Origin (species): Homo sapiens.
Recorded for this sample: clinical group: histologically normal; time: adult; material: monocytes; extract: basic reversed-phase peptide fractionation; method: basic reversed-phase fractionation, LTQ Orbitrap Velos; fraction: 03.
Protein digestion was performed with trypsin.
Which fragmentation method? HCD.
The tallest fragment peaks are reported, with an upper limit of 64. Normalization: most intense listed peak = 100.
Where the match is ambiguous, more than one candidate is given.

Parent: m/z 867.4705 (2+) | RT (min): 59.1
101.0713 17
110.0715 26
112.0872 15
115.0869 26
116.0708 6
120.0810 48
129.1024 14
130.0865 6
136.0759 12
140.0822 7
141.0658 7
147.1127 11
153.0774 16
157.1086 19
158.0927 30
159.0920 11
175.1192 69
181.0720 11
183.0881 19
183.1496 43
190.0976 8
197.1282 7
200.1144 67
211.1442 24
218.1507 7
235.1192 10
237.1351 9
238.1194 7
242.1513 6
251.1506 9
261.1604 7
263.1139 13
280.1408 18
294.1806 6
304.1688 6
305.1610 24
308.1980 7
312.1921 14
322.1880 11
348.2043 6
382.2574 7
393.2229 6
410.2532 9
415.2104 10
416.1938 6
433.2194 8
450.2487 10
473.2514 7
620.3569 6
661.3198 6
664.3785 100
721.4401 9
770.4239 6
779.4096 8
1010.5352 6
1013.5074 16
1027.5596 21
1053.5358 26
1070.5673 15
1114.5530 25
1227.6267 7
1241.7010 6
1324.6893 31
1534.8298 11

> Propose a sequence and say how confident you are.
  (+43.01)-RPLPLTFSDTLQFR (prob. 0.99)

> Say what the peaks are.
664.3785: y5, 175.1192: y1, 200.1144: b1, 120.0810: F immonium, 183.1496: int PL-CO, 1324.6893: y11, 158.0927: y1-NH3, 1053.5358: b9-NH3, 1114.5530: y9, 211.1442: int PL, 305.1610: y2-NH3, 157.1086: y1-H2O, 280.1408: b2-NH3, 101.0713: Q immonium, 1013.5074: y8, 1070.5673: b9, 112.0872: R-NH3 immonium, 312.1921: int PLT, 1534.8298: y13, 322.1880: y2, 450.2487: y3, 721.4401: b6, 410.2532: b3, 779.4096: y6, 433.2194: y3-NH3, 382.2574: a3, 308.1980: int PLP, 1227.6267: y10, 661.3198: int PLTFSD, 294.1806: int PLT-H2O, 393.2229: b3-NH3, 242.1513: int LQ

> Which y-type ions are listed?
y1, y2, y3, y5, y6, y8, y9, y10, y11 and y13.

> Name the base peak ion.
Assignment for m/z 664.3785: y5, i.e. the last 5 residues (TLQFR), charge 1+.

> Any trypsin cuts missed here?
Count: 0.